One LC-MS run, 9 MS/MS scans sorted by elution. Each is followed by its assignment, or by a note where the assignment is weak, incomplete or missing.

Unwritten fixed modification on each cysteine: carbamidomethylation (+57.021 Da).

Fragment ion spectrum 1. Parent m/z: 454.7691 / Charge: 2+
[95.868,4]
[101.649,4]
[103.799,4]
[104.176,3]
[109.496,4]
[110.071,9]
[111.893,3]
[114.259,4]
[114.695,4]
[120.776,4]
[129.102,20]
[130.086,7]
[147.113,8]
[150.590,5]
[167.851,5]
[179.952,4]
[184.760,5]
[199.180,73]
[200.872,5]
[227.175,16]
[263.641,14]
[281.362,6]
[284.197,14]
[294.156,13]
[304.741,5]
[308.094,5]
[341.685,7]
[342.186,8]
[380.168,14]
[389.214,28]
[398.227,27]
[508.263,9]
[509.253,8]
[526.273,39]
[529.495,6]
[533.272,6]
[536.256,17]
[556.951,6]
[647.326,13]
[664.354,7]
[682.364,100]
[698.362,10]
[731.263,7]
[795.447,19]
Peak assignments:
147.113	y1
389.214	y4
526.273	y5
263.641	y5(2+)
682.364	y7
341.685	y7(2+)
795.447	y8
398.227	y8(2+)
227.175	b2
284.197	b3
129.102	y1-18
130.086	y1-17
199.180	a2
294.156	internal-GVH
380.168	internal-HGNA
110.071	imm. H
Best hit: IIGVHGNAK (confidence 99%)
Theoretical neutral mass: 907.5240 Da
From protein: Pectate lyase superfamily protein domain-containing protein (Fjoh_4192, A5FC72)
Protein positions: 501-509
Order taken from the database: G6-A8

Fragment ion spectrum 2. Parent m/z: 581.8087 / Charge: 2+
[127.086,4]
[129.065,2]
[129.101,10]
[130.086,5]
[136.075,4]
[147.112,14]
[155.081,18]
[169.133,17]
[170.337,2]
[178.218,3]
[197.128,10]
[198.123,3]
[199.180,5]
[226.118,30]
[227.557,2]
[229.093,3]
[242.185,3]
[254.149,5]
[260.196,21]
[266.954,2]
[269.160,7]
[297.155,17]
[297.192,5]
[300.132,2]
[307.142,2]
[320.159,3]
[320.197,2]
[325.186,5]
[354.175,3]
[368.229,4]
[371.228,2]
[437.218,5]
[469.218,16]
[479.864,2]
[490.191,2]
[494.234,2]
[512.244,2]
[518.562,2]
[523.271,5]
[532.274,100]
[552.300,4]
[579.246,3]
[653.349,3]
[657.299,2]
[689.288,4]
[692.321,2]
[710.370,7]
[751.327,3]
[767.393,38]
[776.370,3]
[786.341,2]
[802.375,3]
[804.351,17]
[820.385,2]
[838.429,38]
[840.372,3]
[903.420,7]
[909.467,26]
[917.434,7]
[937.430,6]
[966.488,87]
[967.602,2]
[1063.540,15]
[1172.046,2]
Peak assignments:
147.112	y1
260.196	y2
552.300	y4
653.349	y5
710.370	y6
767.393	y7
838.429	y8
909.467	y9
966.488	y10
1063.540	y11
532.274	y11(2+)
197.128	b2
254.149	b3
325.186	b4
903.420	b10
129.101	y1-18
130.086	y1-17
242.185	y2-18
371.228	y3-18
523.271	y11-18(2+)
169.133	a2
297.192	a4
127.086	internal-PG-28
129.065	internal-GA
155.081	internal-PG
226.118	internal-PGA
297.155	internal-PGAA
354.175	internal-PGAAG
136.075	imm. Y
Best hit: VPGAAGGTYEIK (confidence 99%)
Theoretical neutral mass: 1161.6030 Da
From protein: Candidate beta-glucosidase Glycoside hydrolase family 3 (Fjoh_3392, A5FEF5)
Protein positions: 105-116
Order taken from the database: Y9-E10

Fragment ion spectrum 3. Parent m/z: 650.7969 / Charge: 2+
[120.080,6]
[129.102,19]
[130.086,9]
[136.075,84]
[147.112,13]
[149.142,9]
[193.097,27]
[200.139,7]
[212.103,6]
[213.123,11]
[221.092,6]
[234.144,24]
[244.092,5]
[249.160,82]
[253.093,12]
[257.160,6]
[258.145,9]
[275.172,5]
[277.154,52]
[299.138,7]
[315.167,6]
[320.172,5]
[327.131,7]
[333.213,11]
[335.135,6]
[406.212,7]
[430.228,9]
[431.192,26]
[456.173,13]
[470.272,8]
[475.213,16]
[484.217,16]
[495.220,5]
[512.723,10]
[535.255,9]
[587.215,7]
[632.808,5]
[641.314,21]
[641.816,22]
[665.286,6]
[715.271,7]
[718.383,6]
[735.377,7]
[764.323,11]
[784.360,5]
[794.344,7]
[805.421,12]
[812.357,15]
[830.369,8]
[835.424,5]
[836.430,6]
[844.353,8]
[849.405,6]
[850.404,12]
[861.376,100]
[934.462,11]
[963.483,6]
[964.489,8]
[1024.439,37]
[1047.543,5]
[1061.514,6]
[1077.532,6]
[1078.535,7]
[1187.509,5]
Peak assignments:
147.112	y1
275.172	y2
406.212	y3
535.255	y4
764.323	y6
861.376	y7
431.192	y7(2+)
1024.439	y8
512.723	y8(2+)
1187.509	y9
277.154	b2
129.102	y1-18
130.086	y1-17
257.160	y2-18
258.145	y2-17
844.353	y7-17
249.160	a2
212.103	internal-PN
299.138	internal-YY-28
327.131	internal-YY
456.173	internal-PNDE
587.215	internal-PNDEM
715.271	internal-PNDEMQ
136.075	imm. Y
Best hit: LYYPNDEMQK (confidence 99%)
Theoretical neutral mass: 1299.5805 Da
From protein: RagB/SusD domain protein (Fjoh_4561, A5FB55)
Protein positions: 469-478
Order taken from the database: N5-D6

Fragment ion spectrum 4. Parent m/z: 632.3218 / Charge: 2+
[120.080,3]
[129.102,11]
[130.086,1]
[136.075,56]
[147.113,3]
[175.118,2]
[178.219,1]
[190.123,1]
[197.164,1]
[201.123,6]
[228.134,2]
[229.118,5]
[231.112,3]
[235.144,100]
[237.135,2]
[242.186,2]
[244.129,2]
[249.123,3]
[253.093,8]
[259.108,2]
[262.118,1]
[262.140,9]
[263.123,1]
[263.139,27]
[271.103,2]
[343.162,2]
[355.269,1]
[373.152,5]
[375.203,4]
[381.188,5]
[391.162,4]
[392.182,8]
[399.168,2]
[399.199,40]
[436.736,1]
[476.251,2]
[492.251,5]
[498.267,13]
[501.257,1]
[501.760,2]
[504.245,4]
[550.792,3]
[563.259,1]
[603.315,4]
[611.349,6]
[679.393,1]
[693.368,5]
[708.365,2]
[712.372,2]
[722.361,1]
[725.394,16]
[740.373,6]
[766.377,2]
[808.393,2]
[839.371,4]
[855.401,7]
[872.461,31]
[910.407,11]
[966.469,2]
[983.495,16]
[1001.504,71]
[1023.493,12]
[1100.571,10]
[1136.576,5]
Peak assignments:
147.113	y1
262.140	y2
399.199	y3
498.267	y4
611.349	y5
725.394	y6
872.461	y7
436.736	y7(2+)
1001.504	y8
501.257	y8(2+)
1100.571	y9
550.792	y9(2+)
263.139	b2
392.182	b3
766.377	b6
501.760	b8(2+)
129.102	y1-18
130.086	y1-17
244.129	y2-18
381.188	y3-18
708.365	y6-17
983.495	y8-18
492.251	y8-18(2+)
235.144	a2
201.123	internal-VE-28
228.134	internal-NL
229.118	internal-VE
237.135	internal-VH
253.093	internal-HD
262.118	internal-FN
373.152	internal-EFN-18
375.203	internal-FNL
391.162	internal-EFN
504.245	internal-EFNL
120.080	imm. F
136.075	imm. Y
Best hit: YVEFNLVHDK (confidence 99%)
Theoretical neutral mass: 1262.6295 Da
From protein: coproporphyrinogen oxidase (Fjoh_0950, A5FLD4)
Protein positions: 240-249
Order taken from the database: none
Probably mixed in: KLIAFEMQER [z=2] - y1 175.118, b2 242.186, b3 355.269, y4 563.259, y6 839.371, y7 910.407, y8 1023.493, y9 1136.576

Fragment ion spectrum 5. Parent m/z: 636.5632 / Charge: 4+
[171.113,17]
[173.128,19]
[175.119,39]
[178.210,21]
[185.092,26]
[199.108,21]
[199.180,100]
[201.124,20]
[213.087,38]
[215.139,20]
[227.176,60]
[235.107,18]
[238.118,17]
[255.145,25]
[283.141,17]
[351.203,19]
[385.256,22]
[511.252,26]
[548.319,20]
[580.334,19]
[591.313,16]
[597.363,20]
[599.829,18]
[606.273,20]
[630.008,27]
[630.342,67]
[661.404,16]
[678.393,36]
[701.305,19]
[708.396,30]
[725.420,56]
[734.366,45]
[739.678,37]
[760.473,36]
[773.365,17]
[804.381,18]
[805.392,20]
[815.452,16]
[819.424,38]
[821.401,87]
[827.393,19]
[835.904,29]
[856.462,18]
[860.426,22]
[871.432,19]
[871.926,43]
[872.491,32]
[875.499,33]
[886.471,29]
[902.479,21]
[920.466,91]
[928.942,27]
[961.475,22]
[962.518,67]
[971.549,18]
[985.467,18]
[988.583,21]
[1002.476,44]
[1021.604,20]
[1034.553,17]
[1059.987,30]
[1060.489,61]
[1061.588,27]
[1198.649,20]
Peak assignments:
175.119	y1
678.393	y5
815.452	y6
962.518	y7
1061.588	y8
1198.649	y9
599.829	y9(2+)
835.904	y13(2+)
871.432	y14(2+)
928.942	y15(2+)
1002.476	y16(2+)
1059.987	y17(2+)
227.176	b2
591.313	y9-17(2+)
827.393	y13-17(2+)
199.180	a2
1060.489	y17(2+) isotope
Best hit: IITPDFDANENDHVFHQYVLR (confidence 99%)
Theoretical neutral mass: 2542.2241 Da
From protein: DegT/DnrJ/EryC1/StrS aminotransferase (Fjoh_1727, A5FJ51)
Protein positions: 276-296
Order taken from the database: T3-P4, N9-D12, Q17-L20

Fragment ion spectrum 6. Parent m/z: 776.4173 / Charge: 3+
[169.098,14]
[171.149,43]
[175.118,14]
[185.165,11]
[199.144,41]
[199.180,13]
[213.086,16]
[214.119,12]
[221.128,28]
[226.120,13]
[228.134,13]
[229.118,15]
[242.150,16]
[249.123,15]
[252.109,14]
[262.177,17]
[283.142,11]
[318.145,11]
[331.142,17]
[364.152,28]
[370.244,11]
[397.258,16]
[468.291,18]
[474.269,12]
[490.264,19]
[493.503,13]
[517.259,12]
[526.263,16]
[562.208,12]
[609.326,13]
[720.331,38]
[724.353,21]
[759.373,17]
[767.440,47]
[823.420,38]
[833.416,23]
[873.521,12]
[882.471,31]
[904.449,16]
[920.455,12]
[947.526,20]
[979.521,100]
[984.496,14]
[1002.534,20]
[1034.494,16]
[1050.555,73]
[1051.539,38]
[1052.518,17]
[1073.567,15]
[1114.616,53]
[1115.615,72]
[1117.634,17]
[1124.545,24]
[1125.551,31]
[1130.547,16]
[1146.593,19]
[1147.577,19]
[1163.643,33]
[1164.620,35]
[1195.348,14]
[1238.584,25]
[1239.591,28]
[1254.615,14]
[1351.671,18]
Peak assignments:
397.258	y3
468.291	y4
767.440	y7
882.471	y8
979.521	y9
490.264	y9(2+)
1050.555	y10
1163.643	y11
370.244	b3
1051.539	b8
526.263	b8(2+)
1164.620	b9
609.326	b5-18
920.455	b7-17
1034.494	b8-17
517.259	b8-18(2+)
1146.593	b9-18
1147.577	b9-17
Best hit: QKLQEFYNIIAPDGIEAHIK (confidence 90%)
Theoretical neutral mass: 2326.2321 Da
From protein: Uncharacterized protein (Fjoh_2059, A5FI83)
Protein positions: 227-246
Order taken from the database: Q1-L3, Q4-N8, G14-E16, H18-K20

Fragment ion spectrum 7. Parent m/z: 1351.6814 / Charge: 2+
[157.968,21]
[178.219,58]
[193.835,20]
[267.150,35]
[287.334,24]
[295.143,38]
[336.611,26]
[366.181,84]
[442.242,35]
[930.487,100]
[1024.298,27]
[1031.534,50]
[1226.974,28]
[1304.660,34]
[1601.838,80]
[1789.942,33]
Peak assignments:
442.242	y4
930.487	y8
1031.534	y9
1304.660	y12
1601.838	y15
295.143	b2
366.181	b3
267.150	a2
Best hit: FFALEGTFTSPTVTTATPFMIHTGK (confidence 90%)
Theoretical neutral mass: 2701.3462 Da
From protein: Hypothetical lipoprotein (Fjoh_5006, A5F9W8)
Protein positions: 159-183
Order taken from the database: L4-S10, P11-V13, T14-A16, P18-I21, H22-K25

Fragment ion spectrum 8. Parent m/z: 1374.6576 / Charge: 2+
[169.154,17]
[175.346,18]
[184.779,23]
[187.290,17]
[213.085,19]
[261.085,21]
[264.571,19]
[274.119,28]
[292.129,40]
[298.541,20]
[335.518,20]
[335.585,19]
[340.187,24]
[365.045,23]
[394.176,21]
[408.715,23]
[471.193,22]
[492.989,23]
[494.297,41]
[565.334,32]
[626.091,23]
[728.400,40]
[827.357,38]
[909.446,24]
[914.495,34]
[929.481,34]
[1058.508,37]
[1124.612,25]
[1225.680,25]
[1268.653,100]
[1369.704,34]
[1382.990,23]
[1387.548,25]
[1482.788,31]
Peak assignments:
494.297	y4
565.334	y5
728.400	y6
929.481	y8
1058.508	y9
1268.653	y11
1369.704	y12
1482.788	y13
292.129	b3
827.357	b7
274.119	b3-18
340.187	internal-PIE
Best hit: GFSYKDEYFELTPIENSYASFLK (confidence 90%)
Theoretical neutral mass: 2747.3007 Da
From protein: Branched-chain-amino-acid aminotransferase (Fjoh_4770, A5FAK5)
Protein positions: 312-334
Order taken from the database: G1-S3, Y4-E7, Y8-E10, P13-I14, N16-S17, S20-K23

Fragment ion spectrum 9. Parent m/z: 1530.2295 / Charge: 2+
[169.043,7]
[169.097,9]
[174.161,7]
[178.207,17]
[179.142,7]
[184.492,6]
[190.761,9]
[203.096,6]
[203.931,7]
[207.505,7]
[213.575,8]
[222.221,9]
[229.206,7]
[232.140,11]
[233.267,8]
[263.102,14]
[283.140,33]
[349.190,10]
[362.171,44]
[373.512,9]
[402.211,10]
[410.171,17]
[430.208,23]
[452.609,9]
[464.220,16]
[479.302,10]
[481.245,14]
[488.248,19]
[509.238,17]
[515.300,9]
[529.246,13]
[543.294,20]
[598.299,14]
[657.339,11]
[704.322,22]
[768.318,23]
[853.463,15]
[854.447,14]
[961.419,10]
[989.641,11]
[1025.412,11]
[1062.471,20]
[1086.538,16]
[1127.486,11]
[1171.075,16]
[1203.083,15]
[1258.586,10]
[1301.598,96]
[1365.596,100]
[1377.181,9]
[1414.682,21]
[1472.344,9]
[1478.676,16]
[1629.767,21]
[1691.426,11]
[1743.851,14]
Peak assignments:
768.318	y6
1025.412	y9
1365.596	y13
1478.676	y14
362.171	b3
509.238	b4
488.248	y4-64
704.322	y6-64
961.419	y9-64
1062.471	y10-64
1301.598	y13-64
1414.682	y14-64
1629.767	y16-64
481.245	a4
283.140	internal-PGQ
410.171	internal-FDF
430.208	internal-PGQF
543.294	internal-PGQFI
598.299	internal-PAPGQF
657.339	internal-PGQFIN
Best hit: VFDFFPAPGQFINTLPAATAADTDETM[Oxidation]R (confidence 60%)

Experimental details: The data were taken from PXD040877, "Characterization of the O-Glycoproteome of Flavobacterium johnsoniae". Material from Flavobacterium johnsoniae UW101 was analysed. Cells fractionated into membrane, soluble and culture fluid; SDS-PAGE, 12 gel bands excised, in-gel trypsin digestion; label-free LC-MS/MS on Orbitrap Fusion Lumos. Conditions of this sample: strain: UW101; extract: SDS-PAGE gel bands, trypsin digest. The peptides come from proteins digested with trypsin. Acquired on Orbitrap Fusion Lumos.